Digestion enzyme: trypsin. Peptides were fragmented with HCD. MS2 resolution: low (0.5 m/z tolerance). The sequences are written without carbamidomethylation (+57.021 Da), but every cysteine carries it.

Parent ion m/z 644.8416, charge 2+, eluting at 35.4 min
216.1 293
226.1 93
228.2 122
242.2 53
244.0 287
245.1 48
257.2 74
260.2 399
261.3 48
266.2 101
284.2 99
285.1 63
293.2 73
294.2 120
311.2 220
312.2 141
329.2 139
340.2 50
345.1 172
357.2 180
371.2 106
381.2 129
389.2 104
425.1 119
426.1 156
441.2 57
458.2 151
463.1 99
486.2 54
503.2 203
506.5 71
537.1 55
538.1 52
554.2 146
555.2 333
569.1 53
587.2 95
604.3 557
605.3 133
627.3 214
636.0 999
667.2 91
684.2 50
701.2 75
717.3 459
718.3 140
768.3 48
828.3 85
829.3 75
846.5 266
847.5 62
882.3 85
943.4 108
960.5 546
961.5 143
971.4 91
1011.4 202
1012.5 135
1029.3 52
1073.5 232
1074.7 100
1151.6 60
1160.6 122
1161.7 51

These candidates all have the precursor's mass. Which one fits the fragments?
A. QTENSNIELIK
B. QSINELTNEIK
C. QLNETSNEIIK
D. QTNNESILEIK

The answer is B. Matches among the b and y ions: 3 for A, 13 for B, 4 for C and 6 for D.

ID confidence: 99%
Assignments: 216.1 [b_2] | 242.2 [y_2-H2O] | 260.2 [y_2] | 311.2 [b_3-H2O] | 329.2 [b_3] | 371.2 [y_3-H2O] | 389.2 [y_3] | 425.1 [b_4-H2O] | 426.1 [b_4-NH3] | 486.2 [y_4-NH3] | 503.2 [y_4] | 554.2 [b_5-H2O] | 555.2 [b_5-NH3] | 604.3 [y_5] | 605.3 [y_5 iso1] | 636.0 [parent-H2O^2] | 717.3 [y_6] | 718.3 [y_6 iso1] | 768.3 [b_7-H2O] | 846.5 [y_7] | 847.5 [y_7 iso1] | 882.3 [b_8-H2O] | 943.4 [y_8-NH3] | 960.5 [y_8] | 961.5 [y_8 iso1] | 1011.4 [b_9-H2O] | 1012.5 [b_9-H2O iso1] | 1073.5 [y_9] | 1074.7 [y_9 iso1] | 1160.6 [y_10] | 1161.7 [y_10 iso1]